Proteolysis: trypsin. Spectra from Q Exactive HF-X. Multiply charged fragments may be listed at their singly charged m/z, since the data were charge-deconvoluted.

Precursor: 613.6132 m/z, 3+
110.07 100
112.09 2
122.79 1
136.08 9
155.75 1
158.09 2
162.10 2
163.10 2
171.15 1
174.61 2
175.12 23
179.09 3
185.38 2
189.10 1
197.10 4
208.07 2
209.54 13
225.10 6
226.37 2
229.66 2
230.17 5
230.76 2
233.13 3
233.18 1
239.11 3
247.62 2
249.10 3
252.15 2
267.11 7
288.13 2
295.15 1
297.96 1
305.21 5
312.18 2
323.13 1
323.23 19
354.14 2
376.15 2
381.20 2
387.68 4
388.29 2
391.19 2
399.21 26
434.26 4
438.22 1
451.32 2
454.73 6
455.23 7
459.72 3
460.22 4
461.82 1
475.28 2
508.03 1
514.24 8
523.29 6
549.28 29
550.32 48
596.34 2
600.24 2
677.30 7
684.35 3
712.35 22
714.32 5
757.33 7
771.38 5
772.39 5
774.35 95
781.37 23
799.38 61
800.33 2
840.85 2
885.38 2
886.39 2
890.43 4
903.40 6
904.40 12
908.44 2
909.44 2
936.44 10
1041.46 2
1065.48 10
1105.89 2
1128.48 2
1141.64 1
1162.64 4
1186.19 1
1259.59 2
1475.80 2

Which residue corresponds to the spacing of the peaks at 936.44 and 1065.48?
It works out to 129.04, which fits glutamate (E) (residue mass 129.04).

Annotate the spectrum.
110.07 is H immonium, 112.09 is R-17 immonium, 136.08 is Y immonium, 158.09 is y1-17, 175.12 is y1, 197.10 is SH-28 internal, 225.10 is SH internal, 239.11 is HE-28 internal, 249.10 is HE-18 internal, 267.11 is HE internal, 295.15 is y2-17, 305.21 is intact tag, 312.18 is y2, 354.14 is SHE internal, 376.15 is PYD internal, 381.20 is y3-18, 387.68 is y6^2, 399.21 is y3, 434.26 is b1, 459.72 is b5-18^2, 514.24 is y4, 549.28 is b2, 600.24 is PYDSH internal, 677.30 is y5, 684.35 is a3, 712.35 is b3, 757.33 is y6-17, 771.38 is a4, 774.35 is y6, 781.37 is b4-18, 799.38 is b4, 885.38 is y7-18, 886.39 is y7-18 iso1, 903.40 is y7, 908.44 is a5, 936.44 is b5, 1065.48 is b6

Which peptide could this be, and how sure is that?
- [+304.2071]-EDYSHEPYDSHR, 0.99

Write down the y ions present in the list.
y1, y2, y3, y4, y5, y6 and y7.

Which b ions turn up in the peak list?
b1, b2, b3, b4, b5 and b6.